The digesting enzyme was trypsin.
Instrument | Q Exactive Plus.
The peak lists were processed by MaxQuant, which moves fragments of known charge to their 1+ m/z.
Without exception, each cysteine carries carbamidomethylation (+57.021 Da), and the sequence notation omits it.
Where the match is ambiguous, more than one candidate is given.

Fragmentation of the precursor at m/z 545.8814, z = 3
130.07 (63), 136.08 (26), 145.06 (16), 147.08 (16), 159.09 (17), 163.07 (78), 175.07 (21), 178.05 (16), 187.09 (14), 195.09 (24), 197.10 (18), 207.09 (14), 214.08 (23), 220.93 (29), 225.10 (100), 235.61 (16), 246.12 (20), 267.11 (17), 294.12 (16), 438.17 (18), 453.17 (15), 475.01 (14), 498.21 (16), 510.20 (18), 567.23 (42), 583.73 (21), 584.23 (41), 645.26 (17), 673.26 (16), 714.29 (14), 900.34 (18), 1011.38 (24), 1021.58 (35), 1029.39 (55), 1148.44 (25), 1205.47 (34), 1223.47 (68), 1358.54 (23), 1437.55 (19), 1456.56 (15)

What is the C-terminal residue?
Glycine, symbol G.

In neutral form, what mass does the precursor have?
From (m/z − 1.00728) × 3 we get 1634.622 Da.

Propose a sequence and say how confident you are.
- HSSWSEGEEHGYSSG | 99%

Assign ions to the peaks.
{"136.08": "Imm-Y", "145.06": "y2-H2O", "147.08": "int SS-CO", "159.09": "Imm-W", "163.07": "y2", "175.07": "int SS", "195.09": "int HG", "197.10": "a2", "207.09": "b2-H2O", "225.10": "b2", "267.11": "int EH", "294.12": "b3-H2O", "453.17": "int GEEH", "498.21": "b4", "567.23": "b5-H2O", "583.73": "b10++", "714.29": "b6", "900.34": "b8", "1011.38": "b9-H2O", "1029.39": "b9", "1148.44": "b10-H2O", "1205.47": "b11-H2O", "1223.47": "b11"}

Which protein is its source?
Filaggrin-2 (FLG2, Q5D862), residues 131 to 145.